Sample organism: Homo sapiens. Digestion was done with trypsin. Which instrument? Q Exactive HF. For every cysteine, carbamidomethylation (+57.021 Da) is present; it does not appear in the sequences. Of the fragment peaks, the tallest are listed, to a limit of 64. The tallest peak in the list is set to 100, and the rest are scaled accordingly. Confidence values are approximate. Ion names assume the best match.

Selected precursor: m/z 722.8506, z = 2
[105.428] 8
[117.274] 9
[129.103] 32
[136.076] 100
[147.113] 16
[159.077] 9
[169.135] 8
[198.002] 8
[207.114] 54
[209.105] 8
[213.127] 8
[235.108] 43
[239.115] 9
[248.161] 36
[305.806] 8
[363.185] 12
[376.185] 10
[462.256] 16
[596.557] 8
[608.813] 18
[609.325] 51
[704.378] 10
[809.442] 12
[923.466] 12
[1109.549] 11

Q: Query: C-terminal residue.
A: Lysine, written K.

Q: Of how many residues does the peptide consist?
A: Length: 13 residues.

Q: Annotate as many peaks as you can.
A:
147.113  y1 +K
248.161  y2 +T
363.185  y3 +D
462.256  y4 +V
609.325  y5 +F
809.442  y7 +TV
1109.549  y10 +GEN
235.108  b2 +YA
129.103  y1-H2O
207.114  a2
159.077  TG internal
136.076  immonium Y

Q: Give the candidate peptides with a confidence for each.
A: YATGENTVFVDTK, 0.99

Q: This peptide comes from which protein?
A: Oxysterol-binding protein-related protein 9 (OSBPL9, Q96SU4), residues 633 to 645.

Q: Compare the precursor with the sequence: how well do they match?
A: Using the theoretical m/z of 722.8514, one obtains an error of -1.1 ppm.